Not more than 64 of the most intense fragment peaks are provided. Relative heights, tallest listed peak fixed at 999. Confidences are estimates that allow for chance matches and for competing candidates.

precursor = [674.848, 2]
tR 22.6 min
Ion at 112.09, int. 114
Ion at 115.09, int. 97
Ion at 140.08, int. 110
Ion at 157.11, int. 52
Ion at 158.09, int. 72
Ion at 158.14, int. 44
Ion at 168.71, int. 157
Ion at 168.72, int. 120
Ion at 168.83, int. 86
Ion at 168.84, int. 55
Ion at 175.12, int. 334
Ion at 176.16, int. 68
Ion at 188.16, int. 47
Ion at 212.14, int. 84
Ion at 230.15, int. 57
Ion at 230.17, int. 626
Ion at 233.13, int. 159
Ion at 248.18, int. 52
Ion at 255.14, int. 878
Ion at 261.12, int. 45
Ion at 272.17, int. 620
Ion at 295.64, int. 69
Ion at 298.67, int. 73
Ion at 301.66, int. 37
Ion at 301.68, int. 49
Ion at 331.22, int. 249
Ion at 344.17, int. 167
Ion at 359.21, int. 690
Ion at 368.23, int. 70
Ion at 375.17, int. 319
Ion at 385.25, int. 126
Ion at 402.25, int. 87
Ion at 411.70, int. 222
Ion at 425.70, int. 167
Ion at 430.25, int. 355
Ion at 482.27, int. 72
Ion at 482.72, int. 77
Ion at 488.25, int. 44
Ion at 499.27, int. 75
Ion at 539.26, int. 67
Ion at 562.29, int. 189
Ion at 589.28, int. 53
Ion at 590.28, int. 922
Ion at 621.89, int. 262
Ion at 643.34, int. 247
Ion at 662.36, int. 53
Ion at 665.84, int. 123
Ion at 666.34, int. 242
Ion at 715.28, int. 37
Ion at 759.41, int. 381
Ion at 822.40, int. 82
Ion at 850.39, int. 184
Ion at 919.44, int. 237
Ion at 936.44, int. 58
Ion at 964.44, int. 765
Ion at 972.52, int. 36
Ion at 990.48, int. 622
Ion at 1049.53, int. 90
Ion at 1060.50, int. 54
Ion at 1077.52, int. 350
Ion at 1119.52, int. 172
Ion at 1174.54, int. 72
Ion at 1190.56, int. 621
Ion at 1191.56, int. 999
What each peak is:
112.09 R-NH3 immonium
157.11 y1-H2O
158.09 y1-NH3
175.12 y1
230.17 intact tag
233.13 internal PY-CO
255.14 y2-NH3
261.12 internal PY
272.17 y2
331.22 a1
359.21 b1
368.23 y3-NH3
375.17 internal PYN
385.25 y3
402.25 a2
430.25 b2
482.27 y4-NH3
488.25 internal PYNI
562.29 a3
590.28 b3
662.36 y5
665.84 precursor-H2O 2+
666.34 precursor-NH3 2+
759.41 y6
822.40 a5
850.39 b5
919.44 y7
936.44 a6
964.44 b6
990.48 y8
1049.53 a7
1060.50 b7-NH3
1077.52 b7
Best candidate: [+229.1629]-EAC[+57.0215]PYNIPR
Match confidence: confident
Other contenders: none
Molecular formula: C56[13C]4H94N15[15N]O17S
Calculated mass: 1347.6808 Da
Source protein: Formate dehydrogenase (DQK91_15335, A0A6P1ZEJ8)
Residues: 122-130
Species: Oceanidesulfovibrio marinus
Residues whose order the peaks leave open: none

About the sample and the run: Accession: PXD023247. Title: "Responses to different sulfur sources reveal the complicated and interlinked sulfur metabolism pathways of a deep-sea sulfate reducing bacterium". organism=Oceanidesulfovibrio marinus. The sample: run type: fraction series; strain: CS1; material: cells. Enzyme used for proteolysis: trypsin. Mass spectrometer Q Exactive Plus, fragmentation HCD.